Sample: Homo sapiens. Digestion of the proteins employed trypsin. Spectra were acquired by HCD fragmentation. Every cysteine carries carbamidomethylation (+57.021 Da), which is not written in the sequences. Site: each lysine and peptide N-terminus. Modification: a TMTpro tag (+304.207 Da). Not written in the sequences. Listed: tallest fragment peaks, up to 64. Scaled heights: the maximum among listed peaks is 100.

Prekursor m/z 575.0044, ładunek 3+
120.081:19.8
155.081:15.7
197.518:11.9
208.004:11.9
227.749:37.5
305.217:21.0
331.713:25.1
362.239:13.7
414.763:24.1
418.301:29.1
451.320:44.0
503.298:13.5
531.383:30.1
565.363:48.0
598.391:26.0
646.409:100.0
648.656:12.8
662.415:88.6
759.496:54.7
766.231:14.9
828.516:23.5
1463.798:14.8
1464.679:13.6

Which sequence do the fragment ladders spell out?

A neutral mass of 1721.991 Da follows from the precursor at m/z 575.0044 with charge 3+.

We read the y series from the C-terminus, starting from water plus a proton (19.018):
y1 451.320: +432.302 = K(+304.21)
y ion 565.363: +114.043 = a mass that would fit N, or G + G
y ion 662.415: +97.052 = P
Beyond the last y ion, up to the whole peptide (MH+): 1060.58 = an unresolved gap

b ions read from the N-terminal end; the starting point is a proton (1.007):
b1 418.301: +417.294 = L/I with the terminal +304.21
b2 531.383: +113.082 = L/I
b3 646.409: +115.026 = D
b4 759.496: +113.087 = L/I

Joining the ladders at b 759.496 and y 662.415: 302.09 = an unresolved gap

Sequence with mass gaps: LLDL[302.09]P[114.043]K. Mass does not tell L from I, so L stands for either.

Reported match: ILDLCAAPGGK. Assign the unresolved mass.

C[Carbamidomethyl]AA weighs 302.105, for the gap of 302.09.
GG weighs 114.043, for the gap of 114.043.
Whole peptide: calculated 1722.000 Da, measured 1721.991.

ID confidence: very likely
Identified fragments:
451.320  y1
565.363  y3
662.415  y4
331.713  y4^2
418.301  b1
531.383  b2
646.409  b3
759.496  b4
155.081  int(PG)
305.217  cleaved tag